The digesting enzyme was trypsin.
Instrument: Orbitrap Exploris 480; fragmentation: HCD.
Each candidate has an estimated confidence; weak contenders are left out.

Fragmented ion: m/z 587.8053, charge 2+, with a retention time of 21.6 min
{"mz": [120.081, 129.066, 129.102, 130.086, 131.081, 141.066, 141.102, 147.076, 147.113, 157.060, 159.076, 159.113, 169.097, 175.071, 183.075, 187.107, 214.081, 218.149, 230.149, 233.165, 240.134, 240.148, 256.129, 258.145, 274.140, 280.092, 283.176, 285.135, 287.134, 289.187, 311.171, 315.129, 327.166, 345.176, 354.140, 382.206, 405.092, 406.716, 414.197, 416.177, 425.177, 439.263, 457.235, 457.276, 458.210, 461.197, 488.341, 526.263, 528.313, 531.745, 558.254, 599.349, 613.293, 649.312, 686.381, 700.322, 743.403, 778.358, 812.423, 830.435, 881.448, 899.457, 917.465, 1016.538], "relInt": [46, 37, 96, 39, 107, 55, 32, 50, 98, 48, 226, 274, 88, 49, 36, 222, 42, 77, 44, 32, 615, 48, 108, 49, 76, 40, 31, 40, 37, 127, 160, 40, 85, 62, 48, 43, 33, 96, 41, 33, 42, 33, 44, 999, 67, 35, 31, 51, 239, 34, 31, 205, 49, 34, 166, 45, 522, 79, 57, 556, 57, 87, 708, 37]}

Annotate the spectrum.
  147.113 y1 +K
  218.149 y2 +A
  289.187 y3 +A
  457.276 y5 +PA
  528.313 y6 +A
  599.349 y7 +A
  686.381 y8 +S
  743.403 y9 +G
  830.435 y10 +S
  917.465 y11 +S
  1016.538 y12 +V
  159.076 b2 +AS
  258.145 b3 +V
  345.176 b4 +S
  129.102 y1-H2O
  130.086 y1-NH3
  812.423 y10-H2O
  406.716 y10-H2O^2
  899.457 y11-H2O
  141.066 b2-H2O
  240.134 b3-H2O
  327.166 b4-H2O
  414.197 b5-H2O
  558.254 b7-H2O
  700.322 b9-H2O
  131.081 a2
  230.149 a3
  141.102 internal-AP-CO
  147.076 internal-SS-CO
  157.060 internal-SS-H2O
  159.113 internal-SV-CO
  169.097 internal-AP
  175.071 internal-SS
  187.107 internal-SV
  256.129 internal-SVS-H2O
  274.140 internal-SVS
  287.134 internal-GSAA
  311.171 internal-AAPA

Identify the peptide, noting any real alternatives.
ASVSSGSAAPAAAK
Confidence in the match: almost certain

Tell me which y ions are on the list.
y1, y2, y3, y5, y6, y7, y8, y9, y10, y11 and y12.

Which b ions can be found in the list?
b2, b3 and b4.

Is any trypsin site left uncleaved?
Count: 0.

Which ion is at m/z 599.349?
m/z 599.349, ion y7, the last 7 residues (AAPAAAK), charge 1+.